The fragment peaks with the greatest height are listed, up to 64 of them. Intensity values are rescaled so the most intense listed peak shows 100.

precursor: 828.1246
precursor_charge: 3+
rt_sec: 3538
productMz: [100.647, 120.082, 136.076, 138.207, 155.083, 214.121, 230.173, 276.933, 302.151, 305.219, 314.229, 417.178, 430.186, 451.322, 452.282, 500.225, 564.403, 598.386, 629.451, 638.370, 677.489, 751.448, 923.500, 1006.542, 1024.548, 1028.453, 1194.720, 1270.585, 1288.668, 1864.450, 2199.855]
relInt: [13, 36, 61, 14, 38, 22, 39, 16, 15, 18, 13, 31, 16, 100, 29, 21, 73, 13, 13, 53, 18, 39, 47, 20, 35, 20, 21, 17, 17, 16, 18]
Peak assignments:
451.32 → y1 +K(tmtpro)
564.40 → y2 +L
677.49 → y3 +L
1194.72 → y8
452.28 → b1 +(tmtpro)-F
638.37 → b2 +W
751.45 → b3 +L
923.50 → b5 +GD
1024.55 → b6 +T
1288.67 → b8 +YT
1006.54 → b6-H2O
155.08 → internal PG
302.15 → internal PGF
417.18 → internal PGFD
120.08 → imm F
136.08 → imm Y
305.22 → tag ion
Assignment: (tmtpro)-FWLGDTYTPGFDTLLK(tmtpro), confident, 99%
Modified residues: a TMTpro tag on the N-terminus and a TMTpro tag on K16
Calculated monoisotopic mass: 2481.3441 Da
Source protein: Major intrinsically disordered NOTCH2-binding receptor 1-like homolog (Minar2, Q8C4X7)
Protein positions: 142-157
Precursor neutral mass: 2481.352 Da
Order taken from the database: G4-D5, Y7-T8, P9-T13

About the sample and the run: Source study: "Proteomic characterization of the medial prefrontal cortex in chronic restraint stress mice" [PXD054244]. Sample from Mus musculus. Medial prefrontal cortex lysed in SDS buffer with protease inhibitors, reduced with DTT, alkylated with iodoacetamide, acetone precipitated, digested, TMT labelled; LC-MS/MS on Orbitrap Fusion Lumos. Sample conditions: material: medial prefrontal cortex. enzyme=trypsin. Data were collected on Orbitrap Fusion Lumos.